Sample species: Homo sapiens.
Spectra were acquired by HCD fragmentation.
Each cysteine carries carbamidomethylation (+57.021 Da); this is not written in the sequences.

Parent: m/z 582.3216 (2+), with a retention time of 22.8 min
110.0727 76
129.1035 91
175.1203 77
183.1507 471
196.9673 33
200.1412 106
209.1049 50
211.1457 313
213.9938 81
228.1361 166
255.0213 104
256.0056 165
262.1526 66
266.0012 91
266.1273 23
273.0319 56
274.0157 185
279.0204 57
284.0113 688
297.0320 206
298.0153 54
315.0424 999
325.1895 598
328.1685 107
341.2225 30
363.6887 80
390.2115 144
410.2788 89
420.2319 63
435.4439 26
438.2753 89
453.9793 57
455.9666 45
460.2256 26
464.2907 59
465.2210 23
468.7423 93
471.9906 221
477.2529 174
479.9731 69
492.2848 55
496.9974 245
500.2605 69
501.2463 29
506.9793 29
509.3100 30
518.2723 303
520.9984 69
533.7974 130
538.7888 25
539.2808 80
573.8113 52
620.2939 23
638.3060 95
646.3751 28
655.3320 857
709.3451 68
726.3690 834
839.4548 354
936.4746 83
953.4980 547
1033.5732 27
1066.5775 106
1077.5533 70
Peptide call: PLNLAHQQSR
Est. probability: 99%
Close rivals: none in contention
Modifications: none | Formula: C49H82N18O15 | Theoretical neutral mass: 1162.6207 Da | Mass error: +6.8 ppm | Intensity explained: 63% | Precursor neutral mass: 1162.629 Da | Residues whose order the peaks leave open: none
Fragment ions: 175.1203 (y1), 262.1526 (y2), 390.2115 (y3), 518.2723 (y4), 655.3320 (y5), 328.1685 (y5^2), 726.3690 (y6), 363.6887 (y6^2), 839.4548 (y7), 420.2319 (y7^2), 953.4980 (y8), 477.2529 (y8^2), 1066.5775 (y9), 533.7974 (y9^2), 211.1457 (b2), 325.1895 (b3), 438.2753 (b4), 509.3100 (b5), 646.3751 (b6), 500.2605 (y4-H2O), 501.2463 (y4-NH3), 638.3060 (y5-NH3), 709.3451 (y6-NH3), 936.4746 (y8-NH3), 468.7423 (y8-NH3^2), 492.2848 (b5-NH3), 183.1507 (a2), 410.2788 (a4), 573.8113 (p-NH3^2), 200.1412 (internal LN-CO), 209.1049 (internal AH), 228.1361 (internal LN), 266.1273 (internal HQ), 341.2225 (internal LNL), 465.2210 (internal AHQQ), 110.0727 (imm H)